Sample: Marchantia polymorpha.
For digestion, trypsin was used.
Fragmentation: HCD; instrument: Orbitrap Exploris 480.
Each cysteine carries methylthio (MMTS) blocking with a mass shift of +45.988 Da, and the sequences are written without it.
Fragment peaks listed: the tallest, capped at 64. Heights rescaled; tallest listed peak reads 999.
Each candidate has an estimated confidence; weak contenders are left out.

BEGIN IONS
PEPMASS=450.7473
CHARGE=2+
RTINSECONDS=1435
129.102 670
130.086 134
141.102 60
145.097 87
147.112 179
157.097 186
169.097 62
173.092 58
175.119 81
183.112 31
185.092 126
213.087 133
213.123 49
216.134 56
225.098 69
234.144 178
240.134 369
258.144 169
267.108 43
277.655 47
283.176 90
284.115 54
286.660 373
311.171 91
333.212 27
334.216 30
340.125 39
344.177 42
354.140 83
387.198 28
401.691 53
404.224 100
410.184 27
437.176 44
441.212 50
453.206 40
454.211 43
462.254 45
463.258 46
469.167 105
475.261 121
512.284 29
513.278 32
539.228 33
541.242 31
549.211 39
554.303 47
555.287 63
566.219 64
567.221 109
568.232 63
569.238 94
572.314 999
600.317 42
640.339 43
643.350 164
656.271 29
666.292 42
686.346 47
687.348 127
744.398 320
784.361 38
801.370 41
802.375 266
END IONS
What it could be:
- GVTAPATGAR [almost certain, 99%]
Modified residues: none; Molecular formula: C37H65N13O13; Theoretical neutral mass: 899.4825 Da; Mass error: -2.7 ppm; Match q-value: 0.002; Residues the ladder does not order: G1-V2, T7-A9
Peak labels:
- a(2), 129.102
- int(AP-CO), 141.102
- int(TA-CO), 145.097
- b(2), 157.097
- int(AP), 169.097
- int(TA), 173.092
- y(1), 175.119
- b(3)-H2O, 240.134
- b(3), 258.144
- y(6)-H2O 2+, 277.655
- y(6) 2+, 286.660
- b(4)-H2O, 311.171
- y(4)-NH3, 387.198
- y(4), 404.224
- y(5), 475.261
- y(6)-H2O, 554.303
- y(6)-NH3, 555.287
- y(6), 572.314
- y(7), 643.350
- y(8), 744.398